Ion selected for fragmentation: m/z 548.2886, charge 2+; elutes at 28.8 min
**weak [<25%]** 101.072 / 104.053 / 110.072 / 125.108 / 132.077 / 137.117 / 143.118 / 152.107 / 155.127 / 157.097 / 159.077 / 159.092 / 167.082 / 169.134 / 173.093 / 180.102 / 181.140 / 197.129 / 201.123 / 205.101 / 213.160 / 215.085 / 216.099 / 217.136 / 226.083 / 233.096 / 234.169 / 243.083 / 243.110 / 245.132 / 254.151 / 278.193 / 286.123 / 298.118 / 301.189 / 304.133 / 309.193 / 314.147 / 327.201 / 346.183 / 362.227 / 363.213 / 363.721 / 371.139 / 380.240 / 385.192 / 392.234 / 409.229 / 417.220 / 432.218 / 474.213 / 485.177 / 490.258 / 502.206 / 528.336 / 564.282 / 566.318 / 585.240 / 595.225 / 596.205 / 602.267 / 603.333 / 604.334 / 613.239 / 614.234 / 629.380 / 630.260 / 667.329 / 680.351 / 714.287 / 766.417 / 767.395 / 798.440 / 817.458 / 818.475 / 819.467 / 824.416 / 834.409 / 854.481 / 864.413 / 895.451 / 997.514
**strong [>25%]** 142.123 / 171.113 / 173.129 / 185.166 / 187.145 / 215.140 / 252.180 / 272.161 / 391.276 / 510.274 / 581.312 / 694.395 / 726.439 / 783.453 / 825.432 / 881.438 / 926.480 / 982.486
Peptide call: LTGGSNWQPK[Label:13C(6)15N(2)], 0.99
Modified residues: a heavy SILAC label on K10
Formula: C42[13C]6H74N12[15N]2O15
Matched intensity: 33%
Bond coverage: 8 of 9
Neutral mass: 1094.563 Da
Assignments: 101.072 imm Q; 137.117 y1-18; 155.127 y1; 159.092 imm W; 187.145 a2; 197.129 b2-18; 215.140 b2; 216.099 int(TGG); 234.169 y2-18; 252.180 y2; 254.151 b3-18; 272.161 b3; 362.227 y3-18; 363.213 y3-17; 380.240 y3; 432.218 y8-18^2; 566.318 y4; 767.395 y6; 824.416 y7; 864.413 y8-17; 881.438 y8; 982.486 y9

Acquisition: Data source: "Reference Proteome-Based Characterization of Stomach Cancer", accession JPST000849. Species of origin: Homo sapiens. Recorded for this sample: strain: MKN-74; material: cells; health: stomach cancer; fraction: fraction 7. The peptides result from digestion with trypsin. The spectra come from Q Exactive, and fragmentation was by HCD.